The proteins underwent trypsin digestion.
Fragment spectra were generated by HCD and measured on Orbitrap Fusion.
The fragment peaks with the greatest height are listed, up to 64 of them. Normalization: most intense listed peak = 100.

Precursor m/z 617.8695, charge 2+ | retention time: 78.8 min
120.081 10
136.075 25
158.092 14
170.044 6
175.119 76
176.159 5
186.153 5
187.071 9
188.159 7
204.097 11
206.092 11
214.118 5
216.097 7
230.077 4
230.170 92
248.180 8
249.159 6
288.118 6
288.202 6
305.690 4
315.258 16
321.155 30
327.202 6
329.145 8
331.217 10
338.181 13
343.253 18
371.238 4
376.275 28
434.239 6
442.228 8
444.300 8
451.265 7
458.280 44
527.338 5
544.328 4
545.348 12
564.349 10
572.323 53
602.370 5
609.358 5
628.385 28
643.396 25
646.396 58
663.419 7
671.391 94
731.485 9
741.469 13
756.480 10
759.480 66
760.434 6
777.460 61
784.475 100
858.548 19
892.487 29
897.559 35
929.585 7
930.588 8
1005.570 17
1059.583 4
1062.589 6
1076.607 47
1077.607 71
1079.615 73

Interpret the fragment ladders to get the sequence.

With a charge of 2+, the precursor at m/z 617.8695 amounts to 1233.724 Da as a neutral molecule.

Beginning at water plus a proton (19.018), read the y ions from the C-terminus:
y1 175.119: +156.101 = R
y2 338.181: +163.062 = Y
y3 451.265: +113.084 = L/I
y4 564.349: +113.084 = L/I
y5 663.419: +99.070 = V
y6 777.460: +114.041 = N
y7 892.487: +115.027 = D
Last y ion to whole peptide (MH+): 342.24 = L/I with the terminal +229.16

b ions, from the N-terminus, starting at a proton (1.007):
b1 343.253: +342.246 = L/I with the terminal +229.16
b2 458.280: +115.027 = D
b3 572.323: +114.043 = N
b4 671.391: +99.068 = V
b5 784.475: +113.084 = L/I
b6 897.559: +113.084 = L/I
Mass difference, last b ion to MH+ minus H2O: 319.16 = a gap consistent with R + Y

So the match is [TMT6plex]-LDNVLIYR, and its mass works out to 1233.728 Da. The mass differences alone cannot distinguish L from I.

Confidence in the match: almost certain
Peaks accounted for: immonium Y (136.075); y1-NH3 (158.092); y1 (175.119); int NV (214.118); int DN (230.077); intact tag (230.170); a1 (315.258); y2-NH3 (321.155); int NVL (327.202); int DNV (329.145); y2 (338.181); b1 (343.253); y3-NH3 (434.239); int DNVL (442.228); y3 (451.265); b2 (458.280); a3 (544.328); y4 (564.349); b3 (572.323); parent-NH3^2 (609.358); a4 (643.396); y5-NH3 (646.396); y5 (663.419); b4 (671.391); a5 (756.480); y6-NH3 (760.434); y6 (777.460); b5 (784.475); y7 (892.487); b6 (897.559)